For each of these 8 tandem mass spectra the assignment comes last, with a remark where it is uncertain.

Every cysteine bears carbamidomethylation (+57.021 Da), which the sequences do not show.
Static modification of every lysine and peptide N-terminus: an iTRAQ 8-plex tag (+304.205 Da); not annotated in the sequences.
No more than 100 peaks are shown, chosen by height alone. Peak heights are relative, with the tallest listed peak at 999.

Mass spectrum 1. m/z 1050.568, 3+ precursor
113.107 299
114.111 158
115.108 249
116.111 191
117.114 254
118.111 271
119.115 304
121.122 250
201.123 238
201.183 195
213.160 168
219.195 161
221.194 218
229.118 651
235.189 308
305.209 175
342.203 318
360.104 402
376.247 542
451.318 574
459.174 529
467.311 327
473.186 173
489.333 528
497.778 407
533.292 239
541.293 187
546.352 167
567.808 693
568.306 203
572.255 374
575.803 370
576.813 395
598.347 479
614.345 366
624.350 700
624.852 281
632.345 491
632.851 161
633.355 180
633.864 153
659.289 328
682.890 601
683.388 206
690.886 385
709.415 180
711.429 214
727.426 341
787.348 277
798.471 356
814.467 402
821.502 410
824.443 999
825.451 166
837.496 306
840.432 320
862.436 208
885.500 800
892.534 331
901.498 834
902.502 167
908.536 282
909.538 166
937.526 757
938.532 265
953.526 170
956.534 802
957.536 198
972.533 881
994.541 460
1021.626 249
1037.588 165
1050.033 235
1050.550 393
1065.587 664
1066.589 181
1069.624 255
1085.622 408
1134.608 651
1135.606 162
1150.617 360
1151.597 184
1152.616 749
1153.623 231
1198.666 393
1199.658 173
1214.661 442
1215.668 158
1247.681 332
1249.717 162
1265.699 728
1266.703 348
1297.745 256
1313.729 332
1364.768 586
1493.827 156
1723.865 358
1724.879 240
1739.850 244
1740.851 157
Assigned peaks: 451.318 is y1, 614.345 is y2, 727.426 is y3, 814.467 is y4, 901.498 is y5, 972.533 is y6, 1085.622 is y7, 1214.661 is y8, 1313.729 is y9, 376.247 is b1, 489.333 is b2, 546.352 is b3, 709.415 is b4, 824.443 is b5, 937.526 is b6, 994.541 is b7, 1065.587 is b8, 1152.616 is b9, 1265.699 is b10, 1364.768 is b11, 1493.827 is b12, 1723.865 is b14, 1134.608 is b9-18, 1247.681 is b10-18, 909.538 is a6, 1037.588 is a8, 342.203 is LVE internal, 360.104 is EDD internal, 459.174 is VEDD internal, 473.186 is EDDI internal, 305.209 is whole tag, 113.107 is reporter ion, 114.111 is reporter ion, 115.108 is reporter ion, 116.111 is reporter ion, 117.114 is reporter ion, 118.111 is reporter ion, 119.115 is reporter ion, 121.122 is reporter ion, 825.451 is b5 isotope, 902.502 is y5 isotope, 938.532 is b6 isotope, 1066.589 is b8 isotope, 1135.606 is b9-18 isotope, 1153.623 is b9 isotope, 1215.668 is y8 isotope, 1266.703 is b10 isotope, 1724.879 is b14 isotope
Candidates, best first:
1. ALGYDIGASLVEDDIVELASSLM[+31.9898]K (confidence 0.90)
Monoisotopic mass: 3148.6675 Da
Backbone bonds with an ion: 22 of 23
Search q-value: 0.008

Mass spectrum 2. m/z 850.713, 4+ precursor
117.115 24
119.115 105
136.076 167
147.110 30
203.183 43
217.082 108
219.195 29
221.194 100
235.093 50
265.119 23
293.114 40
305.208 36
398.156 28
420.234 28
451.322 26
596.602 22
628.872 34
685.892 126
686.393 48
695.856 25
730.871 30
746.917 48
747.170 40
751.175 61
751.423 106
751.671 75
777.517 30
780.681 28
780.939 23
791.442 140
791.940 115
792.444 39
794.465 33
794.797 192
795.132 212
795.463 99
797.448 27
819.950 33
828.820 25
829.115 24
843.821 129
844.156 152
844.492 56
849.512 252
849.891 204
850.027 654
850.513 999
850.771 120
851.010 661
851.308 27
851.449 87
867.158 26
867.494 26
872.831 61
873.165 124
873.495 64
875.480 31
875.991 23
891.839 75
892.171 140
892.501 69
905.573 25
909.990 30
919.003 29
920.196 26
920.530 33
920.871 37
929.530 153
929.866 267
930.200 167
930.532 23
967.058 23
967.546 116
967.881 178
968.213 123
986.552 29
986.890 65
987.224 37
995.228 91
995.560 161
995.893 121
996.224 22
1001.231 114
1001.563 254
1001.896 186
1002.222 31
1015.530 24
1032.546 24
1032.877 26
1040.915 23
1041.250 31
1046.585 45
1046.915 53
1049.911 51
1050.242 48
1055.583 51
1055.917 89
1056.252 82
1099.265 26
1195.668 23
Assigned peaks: 235.093 is y2, 398.156 is y3, 420.234 is b1, 628.872 is b6^2+, 685.892 is b7^2+, 791.442 is b9^2+, 875.480 is b11^2+, 919.003 is b12^2+, 794.797 is b14^3+, 843.821 is b15^3+, 872.831 is b16^3+, 891.839 is b17^3+, 929.530 is b18^3+, 967.546 is b19^3+, 1001.231 is b20^3+, 1055.583 is b21^3+, 217.082 is y2-18, 909.990 is b12-18^2+, 136.076 is Imm-Y, 117.115 is reporter ion, 119.115 is reporter ion, 686.393 is b7^2+ isotope, 791.940 is b9^2+ isotope, 792.444 is b9^2+ 2nd isotope, 795.132 is b14^3+ isotope, 795.463 is b14^3+ 2nd isotope, 844.156 is b15^3+ isotope, 844.492 is b15^3+ 2nd isotope, 873.165 is b16^3+ isotope, 873.495 is b16^3+ 2nd isotope, 892.171 is b17^3+ isotope, 892.501 is b17^3+ 2nd isotope, 929.866 is b18^3+ isotope, 930.200 is b18^3+ 2nd isotope, 930.532 is b18^3+ 3rd isotope, 967.881 is b19^3+ isotope, 968.213 is b19^3+ 2nd isotope, 1001.563 is b20^3+ isotope, 1001.896 is b20^3+ 2nd isotope, 1002.222 is b20^3+ 3rd isotope, 1055.917 is b21^3+ isotope, 1056.252 is b21^3+ 2nd isotope
Candidates, best first:
1. DFSIGKNPNPASIKFSGINTYES with an M+1 precursor (confidence 0.65)
2. DFSIGKNPNPASIKFSGIN[+0.9840]TYES (confidence 0.20)
Either deamidation, or the instrument picked a heavier isotope.

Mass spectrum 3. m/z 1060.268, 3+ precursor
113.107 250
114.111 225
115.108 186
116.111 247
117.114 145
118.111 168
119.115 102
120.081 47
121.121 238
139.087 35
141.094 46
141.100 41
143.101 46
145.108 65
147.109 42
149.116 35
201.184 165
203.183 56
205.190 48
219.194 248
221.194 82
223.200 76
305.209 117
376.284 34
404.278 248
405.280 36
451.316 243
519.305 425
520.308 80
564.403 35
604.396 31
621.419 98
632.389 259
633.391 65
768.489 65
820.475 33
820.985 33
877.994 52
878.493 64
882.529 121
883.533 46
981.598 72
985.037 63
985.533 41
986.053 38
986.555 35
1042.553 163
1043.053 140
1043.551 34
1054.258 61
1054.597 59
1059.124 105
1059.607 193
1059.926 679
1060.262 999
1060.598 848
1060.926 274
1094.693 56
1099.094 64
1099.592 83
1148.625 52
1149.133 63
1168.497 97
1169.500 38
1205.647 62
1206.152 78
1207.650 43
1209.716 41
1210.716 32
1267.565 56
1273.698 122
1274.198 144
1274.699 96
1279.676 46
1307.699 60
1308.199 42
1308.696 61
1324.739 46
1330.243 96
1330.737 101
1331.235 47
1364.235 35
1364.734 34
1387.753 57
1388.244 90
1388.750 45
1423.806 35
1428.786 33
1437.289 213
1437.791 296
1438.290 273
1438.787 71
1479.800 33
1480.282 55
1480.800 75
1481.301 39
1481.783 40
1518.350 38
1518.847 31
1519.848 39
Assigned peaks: 451.316 is y1, 564.403 is y2, 621.419 is y3, 768.489 is y4, 882.529 is y5, 981.598 is y6, 1094.693 is y7, 1209.716 is y8, 1324.739 is y9, 1423.806 is y10, 986.053 is y12^2+, 1273.698 is y17^2+, 1330.243 is y18^2+, 1387.753 is y19^2+, 404.278 is b1, 519.305 is b2, 632.389 is b3, 1207.650 is b8, 820.475 is b9^2+, 877.994 is b10^2+, 985.037 is b12^2+, 1042.553 is b13^2+, 1099.094 is b14^2+, 1148.625 is b15^2+, 1205.647 is b16^2+, 1307.699 is b18^2+, 1364.235 is b19^2+, 376.284 is a1, 604.396 is a3, 1054.258 is parent-17^3+, 1059.926 is parent^3+, 113.107 is reporter ion, 114.111 is reporter ion, 115.108 is reporter ion, 116.111 is reporter ion, 117.114 is reporter ion, 118.111 is reporter ion, 119.115 is reporter ion, 121.121 is reporter ion, 405.280 is b1 isotope, 520.308 is b2 isotope, 633.391 is b3 isotope, 878.493 is b10^2+ isotope, 883.533 is y5 isotope, 985.533 is b12^2+ isotope, 986.555 is y12^2+ isotope, 1043.053 is b13^2+ isotope, 1043.551 is b13^2+ 2nd isotope, 1054.597 is parent-17^3+ isotope, 1060.262 is parent^3+ isotope, 1060.598 is parent^3+ 2nd isotope, 1060.926 is parent^3+ 3rd isotope, 1099.592 is b14^2+ isotope, 1149.133 is b15^2+ isotope, 1206.152 is b16^2+ isotope, 1210.716 is y8 isotope, 1274.198 is y17^2+ isotope, 1274.699 is y17^2+ 2nd isotope, 1308.199 is b18^2+ isotope, 1308.696 is b18^2+ 2nd isotope, 1330.737 is y18^2+ isotope, 1331.235 is y18^2+ 2nd isotope, 1364.734 is b19^2+ isotope, 1388.244 is y19^2+ isotope, 1388.750 is y19^2+ 2nd isotope
Candidates, best first:
1. VDLPTFTEKDVDDIVNFGIK with an M+1 precursor (confidence 0.99)
Monoisotopic mass: 3176.7737 Da
Backbone bonds with an ion: 15 of 19
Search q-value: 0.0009

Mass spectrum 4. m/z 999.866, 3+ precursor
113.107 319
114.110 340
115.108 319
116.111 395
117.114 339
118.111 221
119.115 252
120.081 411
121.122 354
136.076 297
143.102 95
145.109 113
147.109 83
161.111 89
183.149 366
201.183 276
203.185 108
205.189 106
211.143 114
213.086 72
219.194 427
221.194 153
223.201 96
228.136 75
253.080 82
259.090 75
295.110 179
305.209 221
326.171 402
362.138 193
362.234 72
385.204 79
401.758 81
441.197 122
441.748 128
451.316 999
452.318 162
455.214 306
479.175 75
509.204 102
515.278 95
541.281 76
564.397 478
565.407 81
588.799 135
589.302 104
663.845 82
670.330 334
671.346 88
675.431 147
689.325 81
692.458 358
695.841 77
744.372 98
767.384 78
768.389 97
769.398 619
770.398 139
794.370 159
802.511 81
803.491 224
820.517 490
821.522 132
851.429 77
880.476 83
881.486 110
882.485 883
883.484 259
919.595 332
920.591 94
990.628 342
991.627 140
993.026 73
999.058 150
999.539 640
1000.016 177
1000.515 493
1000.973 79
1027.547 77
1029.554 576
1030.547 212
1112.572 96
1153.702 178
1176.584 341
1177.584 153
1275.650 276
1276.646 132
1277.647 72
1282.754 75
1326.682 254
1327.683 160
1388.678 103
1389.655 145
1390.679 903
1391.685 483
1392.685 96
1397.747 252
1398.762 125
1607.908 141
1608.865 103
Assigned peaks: 451.316 is y1, 564.397 is y2, 692.458 is y3, 820.517 is y4, 919.595 is y5, 990.628 is y6, 1153.702 is y7, 1282.754 is y8, 1397.747 is y9, 1607.908 is y11, 993.026 is y14^2+, 362.234 is b1, 1176.584 is b7, 1275.650 is b8, 1390.679 is b9, 675.431 is y3-17, 802.511 is y4-18, 803.491 is y4-17, 326.171 is DPI internal, 441.197 is DPID internal, 455.214 is PIDE internal, 479.175 is DEYA internal, 136.076 is Imm-Y, 305.209 is whole tag, 113.107 is reporter ion, 114.110 is reporter ion, 115.108 is reporter ion, 116.111 is reporter ion, 117.114 is reporter ion, 118.111 is reporter ion, 119.115 is reporter ion, 121.122 is reporter ion, 452.318 is y1 isotope, 821.522 is y4 isotope, 920.591 is y5 isotope, 991.627 is y6 isotope, 1177.584 is b7 isotope, 1276.646 is b8 isotope, 1277.647 is b8 2nd isotope, 1391.685 is b9 isotope, 1392.685 is b9 2nd isotope, 1398.762 is y9 isotope
Candidates, best first:
1. GYEVLFM[+31.9898]VDPIDEYAVQQLK (confidence 0.80)

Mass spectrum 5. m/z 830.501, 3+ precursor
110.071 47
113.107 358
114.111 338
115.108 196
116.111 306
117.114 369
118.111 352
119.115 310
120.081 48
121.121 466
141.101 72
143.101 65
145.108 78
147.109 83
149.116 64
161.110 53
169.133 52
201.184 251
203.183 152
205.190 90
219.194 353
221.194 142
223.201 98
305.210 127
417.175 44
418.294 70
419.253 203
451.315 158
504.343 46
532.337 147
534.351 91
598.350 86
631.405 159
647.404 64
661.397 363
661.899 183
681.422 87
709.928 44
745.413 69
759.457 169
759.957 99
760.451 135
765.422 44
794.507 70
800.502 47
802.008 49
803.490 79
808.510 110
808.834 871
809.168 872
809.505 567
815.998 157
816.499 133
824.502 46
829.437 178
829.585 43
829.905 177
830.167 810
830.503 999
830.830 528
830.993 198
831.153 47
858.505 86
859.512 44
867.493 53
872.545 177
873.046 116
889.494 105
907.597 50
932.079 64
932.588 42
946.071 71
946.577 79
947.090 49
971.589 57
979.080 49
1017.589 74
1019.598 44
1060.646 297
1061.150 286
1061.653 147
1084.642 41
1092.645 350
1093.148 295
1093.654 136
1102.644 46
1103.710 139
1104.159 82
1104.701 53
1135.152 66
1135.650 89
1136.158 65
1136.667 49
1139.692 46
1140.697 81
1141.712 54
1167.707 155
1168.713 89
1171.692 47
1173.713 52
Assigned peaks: 451.315 is y1, 598.350 is y2, 745.413 is y3, 858.505 is y4, 971.589 is y5, 1167.707 is y7, 800.502 is y8^2+, 979.080 is y11^2+, 419.253 is b1, 532.337 is b2, 631.405 is b3, 760.451 is b4, 889.494 is b5, 661.397 is b6^2+, 709.928 is b7^2+, 759.457 is b8^2+, 815.998 is b9^2+, 872.545 is b10^2+, 946.071 is b11^2+, 1019.598 is b12^2+, 534.351 is y2-64, 681.422 is y3-64, 794.507 is y4-64, 1103.710 is y7-64, 504.343 is a2, 808.834 is parent-64^3+, 830.167 is parent^3+, 305.210 is whole tag, 113.107 is reporter ion, 114.111 is reporter ion, 115.108 is reporter ion, 116.111 is reporter ion, 117.114 is reporter ion, 118.111 is reporter ion, 119.115 is reporter ion, 121.121 is reporter ion, 661.899 is b6^2+ isotope, 759.957 is b8^2+ isotope, 809.168 is parent-64^3+ isotope, 809.505 is parent-64^3+ 2nd isotope, 816.499 is b9^2+ isotope, 830.503 is parent^3+ isotope, 830.830 is parent^3+ 2nd isotope, 859.512 is y4 isotope, 873.046 is b10^2+ isotope, 946.577 is b11^2+ isotope, 1168.713 is y7 isotope
Candidates, best first:
1. NLVEEKPVLLFM[+15.9949]K with an M+1 precursor (confidence 0.99)
Monoisotopic mass: 2487.4903 Da
Backbone bonds with an ion: 12 of 12
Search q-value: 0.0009

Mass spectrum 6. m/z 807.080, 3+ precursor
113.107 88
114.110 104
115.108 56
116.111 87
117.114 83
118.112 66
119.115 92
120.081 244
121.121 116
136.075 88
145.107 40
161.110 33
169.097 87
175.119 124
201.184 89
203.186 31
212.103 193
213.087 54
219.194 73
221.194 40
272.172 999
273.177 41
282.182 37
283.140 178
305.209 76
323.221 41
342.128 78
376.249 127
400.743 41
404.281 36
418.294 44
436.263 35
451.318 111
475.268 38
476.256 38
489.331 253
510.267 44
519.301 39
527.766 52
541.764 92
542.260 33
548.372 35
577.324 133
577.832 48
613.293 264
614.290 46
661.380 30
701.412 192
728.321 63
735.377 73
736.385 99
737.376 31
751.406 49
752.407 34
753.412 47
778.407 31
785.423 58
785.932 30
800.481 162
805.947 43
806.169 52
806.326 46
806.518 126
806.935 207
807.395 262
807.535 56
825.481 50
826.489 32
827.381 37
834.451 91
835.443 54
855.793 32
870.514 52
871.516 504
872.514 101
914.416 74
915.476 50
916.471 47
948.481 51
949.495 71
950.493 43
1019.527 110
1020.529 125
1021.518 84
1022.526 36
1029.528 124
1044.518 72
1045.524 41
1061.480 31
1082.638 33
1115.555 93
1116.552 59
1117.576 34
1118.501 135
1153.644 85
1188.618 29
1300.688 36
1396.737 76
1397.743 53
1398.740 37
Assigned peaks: 175.119 is y1, 272.172 is y2, 613.293 is y5, 728.321 is y6, 827.381 is y7, 914.416 is y8, 1061.480 is y9, 1118.501 is y10, 376.249 is b1, 489.331 is b2, 701.412 is b4, 800.481 is b5, 871.516 is b6, 1153.644 is b9, 169.097 is AP internal, 212.103 is PN internal, 213.087 is PD internal, 283.140 is APN internal, 342.128 is DPE internal, 305.209 is whole tag, 113.107 is reporter ion, 114.110 is reporter ion, 115.108 is reporter ion, 116.111 is reporter ion, 117.114 is reporter ion, 118.112 is reporter ion, 119.115 is reporter ion, 121.121 is reporter ion, 273.177 is y2 isotope, 872.514 is b6 isotope
Candidates, best first:
1. ALPDVAPNAFGFSVDPEDPR with an M+1 precursor (confidence 0.99)
Monoisotopic mass: 2417.2170 Da
Backbone bonds with an ion: 14 of 19
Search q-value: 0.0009

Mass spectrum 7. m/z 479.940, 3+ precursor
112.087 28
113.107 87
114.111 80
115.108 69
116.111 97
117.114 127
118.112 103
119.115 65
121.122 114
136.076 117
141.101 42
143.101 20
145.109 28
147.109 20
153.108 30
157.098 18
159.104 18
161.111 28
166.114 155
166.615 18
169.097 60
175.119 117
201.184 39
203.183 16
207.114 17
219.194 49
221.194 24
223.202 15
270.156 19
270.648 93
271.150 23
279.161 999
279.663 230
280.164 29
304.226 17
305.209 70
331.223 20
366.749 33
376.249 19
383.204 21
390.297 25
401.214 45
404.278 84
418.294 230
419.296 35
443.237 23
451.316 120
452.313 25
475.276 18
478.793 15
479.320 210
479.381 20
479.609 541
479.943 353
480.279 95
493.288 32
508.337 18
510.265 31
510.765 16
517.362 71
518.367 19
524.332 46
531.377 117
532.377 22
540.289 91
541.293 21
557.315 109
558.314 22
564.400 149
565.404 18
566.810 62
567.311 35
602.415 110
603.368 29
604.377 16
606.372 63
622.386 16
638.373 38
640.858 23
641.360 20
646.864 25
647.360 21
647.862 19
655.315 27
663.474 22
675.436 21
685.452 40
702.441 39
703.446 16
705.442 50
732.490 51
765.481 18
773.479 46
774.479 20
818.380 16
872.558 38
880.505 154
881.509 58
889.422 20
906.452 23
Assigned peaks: 175.119 is y1, 331.223 is y2, 166.114 is y2^2+, 557.315 is y4, 279.161 is y4^2+, 906.452 is y7, 510.265 is y8^2+, 418.294 is b1, 531.377 is b2, 602.415 is b3, 765.481 is b4, 880.505 is b5, 443.237 is y3-17, 540.289 is y4-17, 270.156 is y4-18^2+, 270.648 is y4-17^2+, 655.315 is y5-17, 818.380 is y6-17, 889.422 is y7-17, 390.297 is a1, 479.609 is parent^3+, 383.204 is PER internal, 112.087 is Imm-R-17, 136.076 is Imm-Y, 113.107 is reporter ion, 114.111 is reporter ion, 115.108 is reporter ion, 116.111 is reporter ion, 117.114 is reporter ion, 118.112 is reporter ion, 119.115 is reporter ion, 121.122 is reporter ion, 166.615 is y2^2+ isotope, 271.150 is y4-17^2+ isotope, 279.663 is y4^2+ isotope, 280.164 is y4^2+ 2nd isotope, 419.296 is b1 isotope, 479.943 is parent^3+ isotope, 480.279 is parent^3+ 2nd isotope, 510.765 is y8^2+ isotope, 532.377 is b2 isotope, 541.293 is y4-17 isotope, 558.314 is y4 isotope, 881.509 is b5 isotope
Candidates, best first:
1. LLAYDPERR with an M+1 precursor (confidence 0.99)
Monoisotopic mass: 1435.8090 Da
Backbone bonds with an ion: 7 of 8
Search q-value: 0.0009

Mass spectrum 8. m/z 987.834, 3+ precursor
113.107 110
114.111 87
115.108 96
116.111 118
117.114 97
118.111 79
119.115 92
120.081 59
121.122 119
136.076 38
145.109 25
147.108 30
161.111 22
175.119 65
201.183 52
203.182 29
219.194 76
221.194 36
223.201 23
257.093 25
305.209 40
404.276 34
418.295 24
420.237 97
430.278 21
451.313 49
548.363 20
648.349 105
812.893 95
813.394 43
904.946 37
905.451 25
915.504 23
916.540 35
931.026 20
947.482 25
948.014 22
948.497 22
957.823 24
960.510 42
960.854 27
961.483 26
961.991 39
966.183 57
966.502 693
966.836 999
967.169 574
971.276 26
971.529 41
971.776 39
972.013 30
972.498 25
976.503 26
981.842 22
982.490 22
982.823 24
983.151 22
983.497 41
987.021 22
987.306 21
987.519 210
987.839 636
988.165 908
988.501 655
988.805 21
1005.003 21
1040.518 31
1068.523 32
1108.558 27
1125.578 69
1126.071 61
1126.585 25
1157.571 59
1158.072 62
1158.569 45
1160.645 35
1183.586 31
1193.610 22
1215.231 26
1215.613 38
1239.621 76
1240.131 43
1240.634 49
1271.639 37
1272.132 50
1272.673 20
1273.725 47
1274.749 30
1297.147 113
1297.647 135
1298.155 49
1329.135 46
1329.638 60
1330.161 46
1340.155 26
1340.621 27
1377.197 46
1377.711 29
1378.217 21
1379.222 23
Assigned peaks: 175.119 is y1, 430.278 is y4, 1040.518 is y10, 947.482 is y18^2+, 1271.639 is y24^2+, 420.237 is b1, 648.349 is b3, 1068.523 is b7, 812.893 is b12^2+, 904.946 is b14^2+, 961.483 is b15^2+, 1005.003 is b16^2+, 1157.571 is b19^2+, 1160.645 is y12-64, 1273.725 is y13-64, 966.502 is parent-64^3+, 981.842 is parent-18^3+, 987.839 is parent^3+, 136.076 is Imm-Y, 113.107 is reporter ion, 114.111 is reporter ion, 115.108 is reporter ion, 116.111 is reporter ion, 117.114 is reporter ion, 118.111 is reporter ion, 119.115 is reporter ion, 121.122 is reporter ion, 813.394 is b12^2+ isotope, 905.451 is b14^2+ isotope, 961.991 is b15^2+ isotope, 966.836 is parent-64^3+ isotope, 967.169 is parent-64^3+ 2nd isotope, 988.165 is parent^3+ isotope, 988.501 is parent^3+ 2nd isotope, 1158.072 is b19^2+ isotope, 1158.569 is b19^2+ 2nd isotope, 1272.132 is y24^2+ isotope
Candidates, best first:
1. DLDYGAQ[+0.9840]LGRDDLAISSFAAM[+15.9949]AIAR (confidence 0.95)
Monoisotopic mass: 2960.4856 Da
Backbone bonds with an ion: 10 of 24
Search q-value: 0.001

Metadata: Sample source (organism): Phaeodactylum tricornutum. Protein digestion was performed with trypsin. These spectra were measured on LTQ Orbitrap Velos.